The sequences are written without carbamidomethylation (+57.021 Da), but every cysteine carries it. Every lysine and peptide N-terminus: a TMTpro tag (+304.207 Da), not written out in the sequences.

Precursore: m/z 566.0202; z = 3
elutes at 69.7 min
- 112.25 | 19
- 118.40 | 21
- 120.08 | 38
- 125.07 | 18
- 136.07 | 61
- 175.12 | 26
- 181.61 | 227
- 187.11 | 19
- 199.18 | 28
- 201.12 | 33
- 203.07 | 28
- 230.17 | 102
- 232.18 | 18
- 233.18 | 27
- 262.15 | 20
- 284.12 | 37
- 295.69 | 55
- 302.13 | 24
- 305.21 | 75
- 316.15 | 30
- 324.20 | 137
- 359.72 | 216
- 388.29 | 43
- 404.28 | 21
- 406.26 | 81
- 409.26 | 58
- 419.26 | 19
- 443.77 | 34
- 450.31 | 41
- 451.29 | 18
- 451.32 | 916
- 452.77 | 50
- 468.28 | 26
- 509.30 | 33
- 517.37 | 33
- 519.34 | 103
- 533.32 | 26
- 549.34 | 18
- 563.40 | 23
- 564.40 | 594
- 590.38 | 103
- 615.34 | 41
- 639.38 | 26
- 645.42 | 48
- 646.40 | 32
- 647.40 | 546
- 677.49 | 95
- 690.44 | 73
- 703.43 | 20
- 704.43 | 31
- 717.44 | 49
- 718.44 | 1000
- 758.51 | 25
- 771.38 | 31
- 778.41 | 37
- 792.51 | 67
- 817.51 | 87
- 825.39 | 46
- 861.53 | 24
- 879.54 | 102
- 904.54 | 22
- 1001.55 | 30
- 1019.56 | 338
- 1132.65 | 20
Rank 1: TLAGAVSDLLK (confidence 99%)
Chemical formula: C64[13C]14H136N14[15N]4O22
Explained intensity: 70%
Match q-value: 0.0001
Source protein: Talin-2 (TLN2, Q9Y4G6)
Species: Homo sapiens
What each peak is: 451.32: y1, 564.40: y2, 677.49: y3, 792.51: y4, 879.54: y5, 406.26: b1, 519.34: b2, 590.38: b3, 647.40: b4, 718.44: b5, 817.51: b6, 904.54: b7, 1019.56: b8, 1132.65: b9, 861.53: y5-H2O, 1001.55: b8-H2O, 690.44: a5, 187.11: internal VS, 203.07: internal SD, 284.12: internal VSD-H2O, 302.13: internal VSD, 316.15: internal SDL, 305.21: tag ion

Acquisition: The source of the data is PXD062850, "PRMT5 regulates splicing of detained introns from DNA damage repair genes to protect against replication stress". The origin of the sample is Homo sapiens. Sample conditions: material: Merkel cell carcinoma cells. Proteolysis was carried out with trypsin. Instrument and fragmentation method: Orbitrap Eclipse, HCD.